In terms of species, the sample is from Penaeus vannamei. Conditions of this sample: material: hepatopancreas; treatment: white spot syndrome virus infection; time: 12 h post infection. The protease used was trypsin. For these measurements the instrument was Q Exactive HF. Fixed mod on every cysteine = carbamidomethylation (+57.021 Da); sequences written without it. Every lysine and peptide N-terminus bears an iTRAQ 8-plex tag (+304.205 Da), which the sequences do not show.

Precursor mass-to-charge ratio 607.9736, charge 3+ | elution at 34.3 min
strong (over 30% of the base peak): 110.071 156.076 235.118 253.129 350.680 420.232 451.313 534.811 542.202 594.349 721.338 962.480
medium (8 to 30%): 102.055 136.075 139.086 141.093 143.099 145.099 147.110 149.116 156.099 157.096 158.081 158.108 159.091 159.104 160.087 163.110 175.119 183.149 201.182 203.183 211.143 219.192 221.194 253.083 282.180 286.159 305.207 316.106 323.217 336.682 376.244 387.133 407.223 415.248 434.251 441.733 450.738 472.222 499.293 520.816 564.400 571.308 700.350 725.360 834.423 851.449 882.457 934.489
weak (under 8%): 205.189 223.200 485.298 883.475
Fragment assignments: 102.055 = E immonium | 110.071 = H immonium | 156.076 = y1 | 282.180 = int. PLA | 286.159 = b2²⁺ | 316.106 = y2 | 350.680 = b3²⁺ | 387.133 = int. PEC | 407.223 = b4²⁺ | 434.251 = b1 | 441.733 = b5-H2O²⁺ | 450.738 = b5²⁺ | 542.202 = y4 | 571.308 = b2 | 700.350 = b3 | 882.457 = b5-H2O
Match: EHELSPLAVPECH
P(correct): 99%
Chemical formula: C72[13C]7H124N21[15N]O25S; Calculated monoisotopic mass: 1820.9034 Da; Mass error: -2.4 ppm; Intensity explained: 30%; Bond coverage: 8 of 12; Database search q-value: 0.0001; Neutral mass: 1820.899 Da; Termini: one end was not made by the enzyme; Order taken from the database: P6-V9, P10-E11